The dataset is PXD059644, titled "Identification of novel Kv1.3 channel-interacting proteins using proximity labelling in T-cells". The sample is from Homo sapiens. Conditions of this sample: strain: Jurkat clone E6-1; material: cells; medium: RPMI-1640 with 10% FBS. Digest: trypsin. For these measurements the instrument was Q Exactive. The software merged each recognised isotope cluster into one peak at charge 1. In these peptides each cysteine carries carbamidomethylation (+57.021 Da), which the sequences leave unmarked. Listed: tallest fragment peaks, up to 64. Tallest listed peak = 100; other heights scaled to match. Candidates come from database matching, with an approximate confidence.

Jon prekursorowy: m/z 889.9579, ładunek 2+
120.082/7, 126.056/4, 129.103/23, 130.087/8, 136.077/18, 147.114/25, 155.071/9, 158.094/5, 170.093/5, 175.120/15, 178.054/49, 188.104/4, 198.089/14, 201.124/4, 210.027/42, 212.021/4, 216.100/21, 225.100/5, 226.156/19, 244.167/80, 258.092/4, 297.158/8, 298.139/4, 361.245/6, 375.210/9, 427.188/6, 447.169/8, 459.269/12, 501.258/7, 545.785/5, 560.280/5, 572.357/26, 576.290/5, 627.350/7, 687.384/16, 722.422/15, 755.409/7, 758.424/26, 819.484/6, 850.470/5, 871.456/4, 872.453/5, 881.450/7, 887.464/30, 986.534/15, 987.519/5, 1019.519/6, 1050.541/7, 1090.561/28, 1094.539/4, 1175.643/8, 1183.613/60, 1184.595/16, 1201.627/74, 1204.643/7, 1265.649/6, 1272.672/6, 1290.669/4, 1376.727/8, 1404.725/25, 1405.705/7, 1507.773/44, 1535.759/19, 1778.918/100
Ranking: {"IIRDEQYTALSNMPK": 0.99}
Elemental formula: C77H127N21O25S | Precursor error: -1.1 ppm | Explained intensity: 44% | Backbone bonds with an ion: 9 of 14 | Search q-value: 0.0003 | Organism: Homo sapiens | Residues the ladder does not order: I1-E5, Y7-T8
Peak labels:
| m/z | ion |
|---|---|
| 129.103 | y1-H2O |
| 130.087 | y1-NH3 |
| 136.077 | imm Y |
| 147.114 | y1 |
| 226.156 | y2-H2O |
| 244.167 | y2 |
| 375.210 | y3 |
| 501.258 | b8-H2O^2+ |
| 545.785 | b9^2+ |
| 576.290 | y5 |
| 627.350 | b5 |
| 755.409 | b6 |
| 881.450 | prec-NH3^2+ |
| 1019.519 | b8 |
| 1090.561 | b9 |
| 1272.672 | b11-H2O |
| 1290.669 | b11 |
| 1376.727 | a12 |
| 1404.725 | b12 |
| 1507.773 | a13 |
| 1535.759 | b13 |
| 1778.918 | prec |